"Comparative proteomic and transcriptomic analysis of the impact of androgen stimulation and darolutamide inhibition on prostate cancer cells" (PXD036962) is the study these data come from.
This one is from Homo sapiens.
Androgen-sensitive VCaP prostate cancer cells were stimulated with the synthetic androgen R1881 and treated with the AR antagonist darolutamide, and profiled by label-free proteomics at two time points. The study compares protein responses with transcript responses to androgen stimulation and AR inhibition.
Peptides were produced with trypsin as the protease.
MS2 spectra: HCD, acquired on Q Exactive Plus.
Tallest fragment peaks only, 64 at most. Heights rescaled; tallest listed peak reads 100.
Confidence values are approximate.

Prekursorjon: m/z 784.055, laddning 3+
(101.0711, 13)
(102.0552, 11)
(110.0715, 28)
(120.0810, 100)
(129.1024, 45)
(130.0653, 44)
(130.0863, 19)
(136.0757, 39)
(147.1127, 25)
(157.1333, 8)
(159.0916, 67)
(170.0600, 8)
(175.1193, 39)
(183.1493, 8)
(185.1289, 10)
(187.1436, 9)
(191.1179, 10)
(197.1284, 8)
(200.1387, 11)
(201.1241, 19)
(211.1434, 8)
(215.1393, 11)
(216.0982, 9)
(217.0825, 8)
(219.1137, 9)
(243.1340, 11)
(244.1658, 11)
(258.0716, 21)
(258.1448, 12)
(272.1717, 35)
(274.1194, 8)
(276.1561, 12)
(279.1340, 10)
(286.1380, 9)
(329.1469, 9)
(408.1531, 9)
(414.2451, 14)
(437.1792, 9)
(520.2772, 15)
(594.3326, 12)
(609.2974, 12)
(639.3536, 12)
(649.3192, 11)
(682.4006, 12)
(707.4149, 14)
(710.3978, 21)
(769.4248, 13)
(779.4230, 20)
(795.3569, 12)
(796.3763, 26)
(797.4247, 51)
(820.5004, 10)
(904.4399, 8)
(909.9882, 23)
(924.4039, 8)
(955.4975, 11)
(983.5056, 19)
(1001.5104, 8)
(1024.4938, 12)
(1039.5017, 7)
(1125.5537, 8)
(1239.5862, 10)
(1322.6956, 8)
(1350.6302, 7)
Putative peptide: RGSLPAGASWQNTDLFEMIEK (prob. 99%)
Elemental formula: C103H160N28O33S
Protein match: Isoform 3 of Rap1 GTPase-activating protein 1 (RAP1GAP, P47736-3)
Protein positions: 15-35
Measured neutral mass: 2349.143 Da
Residues whose order the peaks leave open: R1-L4, P5-G7, D14-L15, M18-I19
Fragment assignments: imm Q at 101.0711, imm E at 102.0552, imm F at 120.0810, y1-H2O at 129.1024, y1-NH3 at 130.0863, y1 at 147.1127, imm W at 159.0916, internal LP-CO at 183.1493, internal SL at 201.1241, internal LP at 211.1434, internal IE-CO at 215.1393, internal NT at 216.0982, internal TD at 217.0825, internal IE at 243.1340, y2-H2O at 258.1448, internal SW at 274.1194, y2 at 276.1561, b4 at 414.2451, y4 at 520.2772, b7 at 639.3536, y5 at 649.3192, a8 at 682.4006, b8 at 710.3978, a9 at 769.4248, b9-H2O at 779.4230, y6 at 796.3763, b9 at 797.4247, b10 at 983.5056, y8 at 1024.4938, y9 at 1125.5537, y10 at 1239.5862, y11-NH3 at 1350.6302